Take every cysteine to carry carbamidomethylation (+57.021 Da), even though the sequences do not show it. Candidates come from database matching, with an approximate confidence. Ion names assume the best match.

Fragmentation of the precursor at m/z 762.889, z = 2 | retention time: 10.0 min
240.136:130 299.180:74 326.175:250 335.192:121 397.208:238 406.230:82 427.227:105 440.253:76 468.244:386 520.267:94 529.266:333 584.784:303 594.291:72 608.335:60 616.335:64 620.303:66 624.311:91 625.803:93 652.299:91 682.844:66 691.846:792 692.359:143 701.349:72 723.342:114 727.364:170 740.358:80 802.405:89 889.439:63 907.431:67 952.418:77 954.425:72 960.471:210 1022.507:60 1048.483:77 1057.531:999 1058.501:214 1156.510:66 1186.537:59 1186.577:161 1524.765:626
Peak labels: y3+ = 335.192, y4+ = 406.230, y7+ = 701.349, y8+ = 802.405, y9+ = 889.439, y10+ = 960.471, y11+ = 1057.531, y11++ = 529.266, y12+ = 1186.577, y14++ = 691.846, y15++ = 727.364, b3+ = 240.136, b5+ = 468.244, y11-H2O++ = 520.267, y12-H2O++ = 584.784, y14-H2O++ = 682.844, a5+ = 440.253, p+ = 1524.765, internal APVE = 397.208
ID: AAPVEPASTSHAATSK
Posterior probability: 99%
Close rivals: none close
Molecular formula: C64H105N19O24
Calculated monoisotopic mass: 1523.7580 Da
Intensity explained: 72%
Cleavages seen: 11 of 15
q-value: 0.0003
Neutral mass: 1523.763 Da
Residues whose order the peaks leave open: S10-A12, T14-K16

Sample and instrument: Sample source (organism): Chlamydomonas reinhardtii. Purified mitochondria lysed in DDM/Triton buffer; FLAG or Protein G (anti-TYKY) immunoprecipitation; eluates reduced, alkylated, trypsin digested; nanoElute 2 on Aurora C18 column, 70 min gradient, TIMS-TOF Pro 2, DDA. Conditions of this sample: material: purified mitochondria; extract: immunoprecipitation eluate. Proteolysis: trypsin. The data come from Q Exactive.